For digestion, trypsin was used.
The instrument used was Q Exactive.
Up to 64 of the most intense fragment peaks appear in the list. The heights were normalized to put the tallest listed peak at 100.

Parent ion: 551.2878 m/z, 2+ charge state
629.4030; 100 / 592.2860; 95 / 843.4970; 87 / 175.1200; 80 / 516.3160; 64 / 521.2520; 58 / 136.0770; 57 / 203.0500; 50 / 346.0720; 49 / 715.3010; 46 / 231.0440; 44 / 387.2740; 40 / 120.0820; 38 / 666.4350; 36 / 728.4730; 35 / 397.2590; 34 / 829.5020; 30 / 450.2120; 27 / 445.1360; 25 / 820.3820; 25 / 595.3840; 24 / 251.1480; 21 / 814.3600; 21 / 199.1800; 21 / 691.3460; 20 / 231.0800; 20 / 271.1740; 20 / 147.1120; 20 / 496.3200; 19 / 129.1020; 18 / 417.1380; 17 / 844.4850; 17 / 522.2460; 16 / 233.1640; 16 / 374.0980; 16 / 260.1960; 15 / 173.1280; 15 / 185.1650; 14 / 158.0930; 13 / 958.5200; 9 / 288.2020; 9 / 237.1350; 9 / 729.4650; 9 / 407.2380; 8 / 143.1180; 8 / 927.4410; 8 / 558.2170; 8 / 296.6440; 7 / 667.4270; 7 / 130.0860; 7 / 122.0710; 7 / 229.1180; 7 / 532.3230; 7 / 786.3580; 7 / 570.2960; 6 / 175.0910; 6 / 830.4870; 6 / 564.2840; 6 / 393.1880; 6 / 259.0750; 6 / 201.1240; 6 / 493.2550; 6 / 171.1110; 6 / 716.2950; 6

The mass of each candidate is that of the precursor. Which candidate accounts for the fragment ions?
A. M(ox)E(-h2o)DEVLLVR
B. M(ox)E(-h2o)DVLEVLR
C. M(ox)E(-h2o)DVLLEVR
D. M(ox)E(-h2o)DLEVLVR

(B)
Matched ions (b and y): 8 for A, 12 for B, 8 for C and 8 for D.

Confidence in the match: probable, 90%
Marked peaks:
ion	m/z
y5	629.4030
y7	843.4970
y1	175.1200
y4	516.3160
b6	715.3010
y3	387.2740
y6	728.4730
b7	814.3600
a2	231.0800
y2-NH3	271.1740
b3	374.0980
y1-NH3	158.0930
y2	288.2020
b8	927.4410
b2	259.0750